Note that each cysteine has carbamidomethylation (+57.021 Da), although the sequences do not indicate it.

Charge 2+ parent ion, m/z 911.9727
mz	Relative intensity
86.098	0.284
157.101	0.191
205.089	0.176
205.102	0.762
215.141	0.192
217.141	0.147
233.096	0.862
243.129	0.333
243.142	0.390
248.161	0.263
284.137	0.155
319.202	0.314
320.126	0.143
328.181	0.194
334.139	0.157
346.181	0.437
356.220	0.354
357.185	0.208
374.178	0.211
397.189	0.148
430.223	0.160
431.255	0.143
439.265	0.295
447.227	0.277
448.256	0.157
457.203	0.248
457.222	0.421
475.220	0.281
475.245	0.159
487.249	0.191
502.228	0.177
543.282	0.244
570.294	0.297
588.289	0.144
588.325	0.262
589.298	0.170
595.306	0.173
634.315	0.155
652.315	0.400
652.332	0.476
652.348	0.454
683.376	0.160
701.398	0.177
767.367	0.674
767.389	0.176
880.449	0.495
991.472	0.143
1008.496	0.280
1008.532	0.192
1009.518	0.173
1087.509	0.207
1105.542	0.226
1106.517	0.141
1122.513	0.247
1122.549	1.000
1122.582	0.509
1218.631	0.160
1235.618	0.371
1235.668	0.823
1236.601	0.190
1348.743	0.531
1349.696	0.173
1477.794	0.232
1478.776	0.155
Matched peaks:
  248.161 y2 +TK
  319.202 y3 +A
  595.306 y5 +FE
  652.332 y6 +G
  767.367 y7 +D
  880.449 y8 +L
  1008.496 y9 +Q
  1122.549 y10 +N
  1235.618 y11 +L
  233.096 b2 +TM
  346.181 b3 +L
  475.220 b4 +E
  701.398 b6 +LL
  430.223 y4-H2O
  634.315 y6-H2O
  991.472 y9-NH3
  457.203 b4-H2O
  570.294 b5-H2O
  683.376 b6-H2O
  205.102 a2
  447.227 a4
  320.126 int. DGF
  334.139 int. GFE
  356.220 int. LEL
  374.178 int. MLE
  86.098 L/I immonium
Interpretation: TMLELLNQLDGFEATK
Confidence: near certain, 99%
PTMs: none
Calculated mass: 1821.9183 Da
Error: +6.9 ppm
Share of listed intensity explained: 49%
Bonds covered: 12 of 15
From protein: 26S proteasome regulatory subunit 8 (PSMC5, P62195)
Taxon: Homo sapiens
Precursor neutral mass: 1821.931 Da
Residues the ladder does not order: T1-M2, F12-E13, T15-K16

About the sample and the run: The sample was sourced from Homo sapiens. Protease used: trypsin. Spectra from TripleTOF 5600.